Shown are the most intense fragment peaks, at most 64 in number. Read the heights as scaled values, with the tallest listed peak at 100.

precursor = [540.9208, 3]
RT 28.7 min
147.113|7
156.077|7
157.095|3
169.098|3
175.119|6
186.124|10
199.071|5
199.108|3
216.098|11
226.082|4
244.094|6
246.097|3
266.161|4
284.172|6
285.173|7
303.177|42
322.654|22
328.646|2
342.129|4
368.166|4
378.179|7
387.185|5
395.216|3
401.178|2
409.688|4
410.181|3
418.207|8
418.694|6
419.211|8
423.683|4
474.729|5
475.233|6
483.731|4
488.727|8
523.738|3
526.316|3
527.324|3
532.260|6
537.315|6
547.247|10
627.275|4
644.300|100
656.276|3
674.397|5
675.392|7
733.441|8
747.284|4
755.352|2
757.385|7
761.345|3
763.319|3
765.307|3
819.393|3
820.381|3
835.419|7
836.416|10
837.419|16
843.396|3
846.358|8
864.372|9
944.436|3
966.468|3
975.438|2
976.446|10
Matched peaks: y1 +R at 175.119, y2 +Q at 303.177, y3 +D at 418.207, y4 +E at 547.247, y5 +P at 644.300, y5^2 at 322.654, y6 +L at 757.385, y12^2 at 761.345, b2 +VG at 157.095, b6 at 763.319, b7 +T at 864.372, y3-NH3 at 401.178, y5-NH3 at 627.275, b7-H2O at 846.358, b7-H2O^2 at 423.683, internal-DQ-CO at 216.098, internal-DQ at 244.094, internal-PED at 342.129
Plausible peptides: {"VGTK[+57.0215]C[+57.0215]C[+57.0215]TLPEDQR": 0.55, "[+57.0215]-VGTKC[+57.0215]C[+57.0215]TLPEDQR": 0.20, "something else": 0.25}
Measured neutral mass: 1619.741 Da

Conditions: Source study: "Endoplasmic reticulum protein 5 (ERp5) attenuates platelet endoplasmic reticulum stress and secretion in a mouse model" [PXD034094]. Biological source: Mus musculus. Washed mouse platelets stimulated with thrombin (0.5 U/ml, 5 min); releasate and pellet lysed in SDC, reduced, alkylated, trypsin-digested, StageTip cleanup; nanoLC C18 50 cm, 70 min gradient, Orbitrap DDA top-20 HCD. Experimental condition: genotype: wild type; material: platelet releasate; treatment: thrombin 0.5 U/ml; time: 5 min; sex: male. Digestion of the proteins employed trypsin. MS/MS on Q Exactive HF, fragmentation by HCD.